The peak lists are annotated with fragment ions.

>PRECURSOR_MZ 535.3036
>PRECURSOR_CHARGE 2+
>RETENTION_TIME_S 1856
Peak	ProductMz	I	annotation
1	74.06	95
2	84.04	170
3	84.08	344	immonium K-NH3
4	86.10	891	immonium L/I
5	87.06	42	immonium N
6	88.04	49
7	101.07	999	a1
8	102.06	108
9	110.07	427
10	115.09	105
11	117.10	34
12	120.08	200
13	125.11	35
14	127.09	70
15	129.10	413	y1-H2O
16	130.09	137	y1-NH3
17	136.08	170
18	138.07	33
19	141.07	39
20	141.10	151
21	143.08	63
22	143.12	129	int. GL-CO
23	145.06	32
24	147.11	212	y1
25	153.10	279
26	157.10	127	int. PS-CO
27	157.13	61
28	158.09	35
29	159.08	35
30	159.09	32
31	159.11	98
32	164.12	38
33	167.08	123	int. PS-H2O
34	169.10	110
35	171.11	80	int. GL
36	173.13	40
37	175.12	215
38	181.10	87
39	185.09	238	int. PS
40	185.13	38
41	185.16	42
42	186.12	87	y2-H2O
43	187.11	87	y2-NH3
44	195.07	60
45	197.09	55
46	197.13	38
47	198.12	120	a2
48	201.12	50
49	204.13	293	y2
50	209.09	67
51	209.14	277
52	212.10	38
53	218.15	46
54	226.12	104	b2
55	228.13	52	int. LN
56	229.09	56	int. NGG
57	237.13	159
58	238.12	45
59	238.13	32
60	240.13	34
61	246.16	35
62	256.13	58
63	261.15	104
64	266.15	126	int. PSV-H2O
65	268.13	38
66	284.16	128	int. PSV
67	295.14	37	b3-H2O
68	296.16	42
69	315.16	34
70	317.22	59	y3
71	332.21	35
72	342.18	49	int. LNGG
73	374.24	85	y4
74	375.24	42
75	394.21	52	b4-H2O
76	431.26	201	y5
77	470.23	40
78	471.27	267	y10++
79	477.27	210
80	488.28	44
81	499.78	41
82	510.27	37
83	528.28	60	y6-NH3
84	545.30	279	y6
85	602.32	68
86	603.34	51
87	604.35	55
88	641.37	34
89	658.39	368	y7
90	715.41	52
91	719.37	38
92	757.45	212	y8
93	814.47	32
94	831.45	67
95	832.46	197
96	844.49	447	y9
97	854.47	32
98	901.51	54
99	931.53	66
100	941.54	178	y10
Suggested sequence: (cam)-APSVLNGGLGK
Probability correct: 70%

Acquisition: Organism(s): Phaeodactylum tricornutum. Conditions of this sample: material: cells. The sample was digested using trypsin. Acquisition instrument: Q Exactive Plus.